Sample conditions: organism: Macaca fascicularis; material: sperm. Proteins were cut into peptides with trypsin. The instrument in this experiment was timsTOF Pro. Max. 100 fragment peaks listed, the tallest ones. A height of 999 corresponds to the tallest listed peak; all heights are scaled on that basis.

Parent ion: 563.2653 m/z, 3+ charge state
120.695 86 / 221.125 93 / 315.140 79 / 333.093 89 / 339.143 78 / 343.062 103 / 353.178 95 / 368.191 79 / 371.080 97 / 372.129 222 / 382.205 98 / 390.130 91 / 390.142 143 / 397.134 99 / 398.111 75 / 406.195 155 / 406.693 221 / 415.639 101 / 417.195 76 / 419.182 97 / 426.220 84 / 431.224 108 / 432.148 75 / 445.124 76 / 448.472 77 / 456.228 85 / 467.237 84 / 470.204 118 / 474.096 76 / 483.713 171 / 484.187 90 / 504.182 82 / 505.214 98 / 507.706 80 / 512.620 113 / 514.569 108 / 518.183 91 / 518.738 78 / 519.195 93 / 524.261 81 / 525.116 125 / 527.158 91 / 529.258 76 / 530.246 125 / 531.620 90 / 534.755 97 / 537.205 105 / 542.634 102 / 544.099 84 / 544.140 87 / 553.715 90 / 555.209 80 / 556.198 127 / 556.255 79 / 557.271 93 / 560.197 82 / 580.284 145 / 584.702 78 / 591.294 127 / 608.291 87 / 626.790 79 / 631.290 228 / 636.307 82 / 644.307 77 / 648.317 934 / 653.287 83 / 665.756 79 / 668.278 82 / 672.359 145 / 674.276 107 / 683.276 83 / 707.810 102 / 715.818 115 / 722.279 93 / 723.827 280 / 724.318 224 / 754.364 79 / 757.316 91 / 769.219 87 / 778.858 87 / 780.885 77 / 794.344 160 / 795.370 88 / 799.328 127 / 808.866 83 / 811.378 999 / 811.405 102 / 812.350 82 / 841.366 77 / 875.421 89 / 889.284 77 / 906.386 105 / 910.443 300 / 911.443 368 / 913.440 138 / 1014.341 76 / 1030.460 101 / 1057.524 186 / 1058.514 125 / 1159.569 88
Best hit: AGLC[Carbamidomethyl]QTFVYGGC[Carbamidomethyl]RAK (high, 99%)
PTMs: carbamidomethylation on C4 and carbamidomethylation on C12
Monoisotopic mass: 1686.7970 Da
Share of listed intensity explained: 32%
Bonds covered: 7 of 14
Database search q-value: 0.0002
Observed mass: 1686.774 Da
Order not shown by the fragments: G2-L3, C4-T6, G11-K15
Explained peaks: [(372.129, "internal C[Carbamidomethyl]QT-H2O"), (390.142, "internal C[Carbamidomethyl]QT"), (406.195, "y7++"), (529.258, "y9++"), (537.205, "internal C[Carbamidomethyl]QTF"), (557.271, "precursor-H2O+++"), (591.294, "y5"), (631.290, "b6"), (648.317, "y6"), (723.827, "y12++"), (794.344, "y7-NH3"), (808.866, "y14++"), (811.378, "y7"), (910.443, "y8"), (1057.524, "y9")]